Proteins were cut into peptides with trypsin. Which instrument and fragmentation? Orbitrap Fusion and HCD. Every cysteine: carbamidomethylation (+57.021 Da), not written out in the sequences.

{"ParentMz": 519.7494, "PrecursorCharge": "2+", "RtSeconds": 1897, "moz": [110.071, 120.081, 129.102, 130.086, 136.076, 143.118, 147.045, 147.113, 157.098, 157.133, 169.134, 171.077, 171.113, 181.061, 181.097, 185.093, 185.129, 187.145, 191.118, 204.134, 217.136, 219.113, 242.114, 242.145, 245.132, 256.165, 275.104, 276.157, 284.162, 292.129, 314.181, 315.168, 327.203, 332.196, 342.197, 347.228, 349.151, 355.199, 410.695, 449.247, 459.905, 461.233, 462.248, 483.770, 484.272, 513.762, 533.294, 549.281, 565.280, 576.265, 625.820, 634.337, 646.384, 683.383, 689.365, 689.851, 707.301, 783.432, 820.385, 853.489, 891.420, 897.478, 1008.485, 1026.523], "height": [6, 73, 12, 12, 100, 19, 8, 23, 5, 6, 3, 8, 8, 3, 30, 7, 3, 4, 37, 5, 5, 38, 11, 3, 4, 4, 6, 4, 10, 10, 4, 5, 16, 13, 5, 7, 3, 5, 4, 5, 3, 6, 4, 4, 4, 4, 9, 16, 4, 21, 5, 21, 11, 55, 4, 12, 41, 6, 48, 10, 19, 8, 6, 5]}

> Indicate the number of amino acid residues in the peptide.
9 residues in total.

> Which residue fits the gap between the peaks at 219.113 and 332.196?
Between the peaks lies a gap of 113.083, matching leucine or isoleucine (L/I), for which the residue mass is 113.084.

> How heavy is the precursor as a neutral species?
(m/z − 1.00728) × 2 = 1037.484 Da.

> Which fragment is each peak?
147.113 → y1
204.134 → y2
461.233 → y4
576.265 → y5
820.385 → y7
410.695 → y7^2+
891.420 → y8
219.113 → b2
332.196 → b3
707.301 → b6
129.102 → y1-H2O
130.086 → y1-NH3
315.168 → y3-NH3
314.181 → b3-H2O
191.118 → a2
157.133 → internal AL-CO
185.129 → internal AL
217.136 → internal LM-CO
245.132 → internal LM
120.081 → imm(F)

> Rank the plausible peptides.
FALMDEQGK (confidence 99%)

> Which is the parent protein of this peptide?
Complement C4 (C4, P08649), residues 282 to 290; it is shared, with other genes numbering 2.

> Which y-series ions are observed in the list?
y1, y2, y4, y5, y7 and y8.